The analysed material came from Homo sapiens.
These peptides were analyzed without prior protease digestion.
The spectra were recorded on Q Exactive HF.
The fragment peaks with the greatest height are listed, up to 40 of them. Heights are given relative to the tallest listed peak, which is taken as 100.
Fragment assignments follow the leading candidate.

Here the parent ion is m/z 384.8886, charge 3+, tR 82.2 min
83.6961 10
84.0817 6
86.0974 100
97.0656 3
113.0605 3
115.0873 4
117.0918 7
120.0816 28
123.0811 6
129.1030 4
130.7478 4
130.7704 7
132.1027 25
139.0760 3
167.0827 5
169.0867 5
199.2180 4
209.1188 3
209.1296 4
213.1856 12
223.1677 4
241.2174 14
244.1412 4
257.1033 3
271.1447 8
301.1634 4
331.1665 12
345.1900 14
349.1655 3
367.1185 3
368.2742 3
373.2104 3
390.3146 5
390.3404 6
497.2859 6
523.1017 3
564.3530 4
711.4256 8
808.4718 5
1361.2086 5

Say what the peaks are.
y1 = 132.10; y4 = 564.35; y5 = 711.43; y6 = 808.47; b2 = 244.14; b3 = 345.19; b6^2+ = 373.21; immonium L/I = 86.10; immonium F = 120.08

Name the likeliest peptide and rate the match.
1. RSTPFRYLL (prob. 99%)

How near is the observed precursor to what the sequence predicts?
m/z calculated: 384.8890. Resulting error: -1.0 ppm.

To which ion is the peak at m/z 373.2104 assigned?
The peak at m/z 373.2104 belongs to b6^2+, i.e. the first 6 residues (RSTPFR), charge 2+.

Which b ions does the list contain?
b2, b3 and b6.